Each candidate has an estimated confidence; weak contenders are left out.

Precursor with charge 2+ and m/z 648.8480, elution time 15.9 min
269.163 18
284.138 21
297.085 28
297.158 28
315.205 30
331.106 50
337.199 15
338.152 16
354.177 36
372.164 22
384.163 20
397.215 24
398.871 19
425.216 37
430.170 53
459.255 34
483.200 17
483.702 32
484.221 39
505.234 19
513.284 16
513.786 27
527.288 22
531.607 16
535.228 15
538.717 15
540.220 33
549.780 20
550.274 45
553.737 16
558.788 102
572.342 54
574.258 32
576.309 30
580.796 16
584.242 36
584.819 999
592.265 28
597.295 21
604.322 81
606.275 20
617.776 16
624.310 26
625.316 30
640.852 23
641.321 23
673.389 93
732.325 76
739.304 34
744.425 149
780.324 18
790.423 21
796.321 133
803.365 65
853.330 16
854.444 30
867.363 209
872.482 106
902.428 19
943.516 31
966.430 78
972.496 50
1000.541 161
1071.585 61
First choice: GAPAGAQATLGSPAK
Match probability: 99%
Monoisotopic mass: 1295.6834 Da
Precursor error: -1.5 ppm
Cleavages seen: 10 of 14
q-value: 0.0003
Observed mass: 1295.681 Da
Peak identities:
ion	m/z
a4	269.163
b4	297.158
y3	315.205
y7^2+	337.199
b5	354.177
b6	425.216
y5	459.255
y12-H2O^2+	527.288
y6	572.342
y13-NH3^2+	576.309
y13^2+	584.819
b8	624.310
y7	673.389
y8	744.425
y9	872.482
y10	943.516
y11	1000.541
y12	1071.585

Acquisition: Source organism: Sus scrofa domesticus. The study characterises the African swine fever virus protein pI73R in wild boar lung cells. Cells overexpressing pI73R-GFP or GFP alone were compared by whole-proteome analysis, and GFP-trap affinity purification was used to map pI73R interactors in mock-infected and ASFV-infected cells. Whole-cell SDS lysates or GFP-Trap affinity purifications were digested with trypsin by FASP and desalted on C18 tips. Peptides were run by nanoElute reversed-phase LC (65 min gradient) on a timsTOF Pro. Conditions of this sample: strain: WSL (wild boar lung cell line); material: cells; genotype: overexpression of ASFV pI73R-GFP. The digesting enzyme was trypsin. For these measurements the instrument was timsTOF Pro.